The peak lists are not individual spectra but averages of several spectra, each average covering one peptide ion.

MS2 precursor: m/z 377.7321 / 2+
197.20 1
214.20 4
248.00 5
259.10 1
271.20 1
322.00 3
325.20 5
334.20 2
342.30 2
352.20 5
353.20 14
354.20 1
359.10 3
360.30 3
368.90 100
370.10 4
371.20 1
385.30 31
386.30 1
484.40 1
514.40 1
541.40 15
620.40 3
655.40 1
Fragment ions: b2 (214.20), b4-H2O (352.20), b4-NH3 (353.20), b4-NH3 iso1 (354.20), p-H2O^2 (368.90), y3 (385.30), y3 iso1 (386.30), y5 (541.40)
ID: VNGVPIR [98%]
Calculated mass: 753.4497 Da
Share of listed intensity explained: 82%
Species: Schizosaccharomyces pombe

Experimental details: Organism(s): Schizosaccharomyces pombe. Fragmentation = CID. Fragment masses are of low resolution, good to about 0.5 m/z.